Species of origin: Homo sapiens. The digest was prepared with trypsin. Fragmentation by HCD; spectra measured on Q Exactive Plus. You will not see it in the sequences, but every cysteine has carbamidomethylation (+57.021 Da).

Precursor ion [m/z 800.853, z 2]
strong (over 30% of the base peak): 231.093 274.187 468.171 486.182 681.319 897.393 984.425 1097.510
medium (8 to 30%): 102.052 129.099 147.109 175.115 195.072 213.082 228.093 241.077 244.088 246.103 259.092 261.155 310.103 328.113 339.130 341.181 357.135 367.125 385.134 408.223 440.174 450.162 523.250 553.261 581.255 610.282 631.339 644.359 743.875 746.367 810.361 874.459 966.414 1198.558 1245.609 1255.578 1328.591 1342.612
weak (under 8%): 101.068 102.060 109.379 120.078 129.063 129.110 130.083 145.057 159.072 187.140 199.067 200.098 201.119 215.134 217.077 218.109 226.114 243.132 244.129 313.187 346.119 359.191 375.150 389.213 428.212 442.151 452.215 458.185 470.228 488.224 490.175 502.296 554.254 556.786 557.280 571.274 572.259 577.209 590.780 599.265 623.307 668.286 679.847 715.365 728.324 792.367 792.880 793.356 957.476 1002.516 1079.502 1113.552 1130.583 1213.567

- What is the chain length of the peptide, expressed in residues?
  Its length is 15 residues.

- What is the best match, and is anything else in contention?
  EESGTLSSEASDFNK
Confidence: high, 99%

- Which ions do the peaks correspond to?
  261.155 → y2
408.223 → y3
523.250 → y4
610.282 → y5
681.319 → y6
810.361 → y7
897.393 → y8
984.425 → y9
1097.510 → y10
1198.558 → y11
1255.578 → y12
1342.612 → y13
259.092 → b2
244.129 → y2-NH3
966.414 → y9-H2O
1079.502 → y10-H2O
590.780 → y11-H2O²⁺
328.113 → b3-H2O
385.134 → b4-H2O
486.182 → b5-H2O
599.265 → b6-H2O
359.191 → int. SGTL
375.150 → int. ESGT